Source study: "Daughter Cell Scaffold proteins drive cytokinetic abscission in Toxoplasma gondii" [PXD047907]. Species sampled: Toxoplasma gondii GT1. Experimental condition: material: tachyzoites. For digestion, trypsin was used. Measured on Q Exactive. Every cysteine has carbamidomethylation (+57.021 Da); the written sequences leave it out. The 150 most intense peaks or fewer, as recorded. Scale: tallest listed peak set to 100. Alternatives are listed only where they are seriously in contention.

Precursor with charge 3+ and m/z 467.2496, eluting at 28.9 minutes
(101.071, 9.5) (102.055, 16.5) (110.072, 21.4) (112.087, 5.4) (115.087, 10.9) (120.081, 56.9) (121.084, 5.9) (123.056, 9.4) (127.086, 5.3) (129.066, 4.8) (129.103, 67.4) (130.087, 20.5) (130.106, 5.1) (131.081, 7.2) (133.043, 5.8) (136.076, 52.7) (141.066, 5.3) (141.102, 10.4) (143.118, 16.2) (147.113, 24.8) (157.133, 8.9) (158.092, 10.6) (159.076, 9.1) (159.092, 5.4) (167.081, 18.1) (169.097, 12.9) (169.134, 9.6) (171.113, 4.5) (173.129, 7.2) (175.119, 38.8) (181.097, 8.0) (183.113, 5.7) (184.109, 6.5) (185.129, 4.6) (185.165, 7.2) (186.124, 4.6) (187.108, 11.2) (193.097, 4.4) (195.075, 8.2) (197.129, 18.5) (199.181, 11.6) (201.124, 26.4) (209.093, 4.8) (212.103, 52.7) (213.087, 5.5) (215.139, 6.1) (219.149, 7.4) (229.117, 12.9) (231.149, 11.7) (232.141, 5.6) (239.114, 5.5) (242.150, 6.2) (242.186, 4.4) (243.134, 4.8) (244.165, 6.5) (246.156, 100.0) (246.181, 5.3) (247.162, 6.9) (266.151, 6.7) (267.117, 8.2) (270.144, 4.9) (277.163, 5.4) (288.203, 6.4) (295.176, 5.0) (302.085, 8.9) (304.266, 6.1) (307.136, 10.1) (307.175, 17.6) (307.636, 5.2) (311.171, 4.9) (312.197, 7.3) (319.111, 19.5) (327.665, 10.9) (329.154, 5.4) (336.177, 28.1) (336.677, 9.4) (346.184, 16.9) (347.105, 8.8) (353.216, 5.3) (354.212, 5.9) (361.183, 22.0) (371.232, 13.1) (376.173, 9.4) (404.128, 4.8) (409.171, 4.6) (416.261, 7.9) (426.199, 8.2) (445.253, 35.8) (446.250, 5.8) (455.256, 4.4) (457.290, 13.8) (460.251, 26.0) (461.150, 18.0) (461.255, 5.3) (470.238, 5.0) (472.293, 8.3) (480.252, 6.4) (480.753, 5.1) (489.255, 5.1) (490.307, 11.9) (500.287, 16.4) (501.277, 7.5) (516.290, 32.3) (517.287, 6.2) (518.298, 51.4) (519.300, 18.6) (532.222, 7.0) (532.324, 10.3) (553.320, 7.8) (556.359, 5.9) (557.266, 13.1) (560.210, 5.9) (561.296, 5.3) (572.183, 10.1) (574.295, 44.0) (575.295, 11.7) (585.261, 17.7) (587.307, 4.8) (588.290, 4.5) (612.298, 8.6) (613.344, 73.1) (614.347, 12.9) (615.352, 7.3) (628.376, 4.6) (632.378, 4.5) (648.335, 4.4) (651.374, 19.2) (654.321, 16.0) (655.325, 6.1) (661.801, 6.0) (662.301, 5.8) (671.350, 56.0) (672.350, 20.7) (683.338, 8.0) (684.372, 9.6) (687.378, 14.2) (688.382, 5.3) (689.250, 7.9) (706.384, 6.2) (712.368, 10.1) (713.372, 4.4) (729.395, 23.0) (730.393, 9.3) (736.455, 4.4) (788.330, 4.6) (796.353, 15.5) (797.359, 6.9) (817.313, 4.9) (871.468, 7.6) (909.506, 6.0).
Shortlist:
#1 KIEFPNPNVDAR (high)
PTMs: none
Calculated mass: 1398.7256 Da
Precursor mass error: +1.0 ppm
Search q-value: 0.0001
Protein match: Putative tat-binding family protein (TGGT1_261010, A0A125YT32)
Residues: 317-328
Taxon: Toxoplasma gondii
Fragment matches:
175.12 y1
246.16 y2
361.18 y3
181.10 y3²⁺
460.25 y4
574.30 y5
671.35 y6
336.18 y6²⁺
242.19 b2
371.23 b3
518.30 b4
729.40 b6
158.09 y1-NH3
557.27 y5-NH3
654.32 y6-NH3
327.67 y6-NH3²⁺
353.22 b3-H2O
500.29 b4-H2O
712.37 b6-NH3
311.17 PNV internal
426.20 PNVD internal
102.06 Imm-E
112.09 Imm-R-NH3
120.08 Imm-F
121.08 Imm-F M+1
247.16 y2 M+1
336.68 y6²⁺ M+1
461.26 y4 M+1
519.30 b4 M+1
575.30 y5 M+1
655.33 y6-NH3 M+1
672.35 y6 M+1
713.37 b6-NH3 M+1
730.39 b6 M+1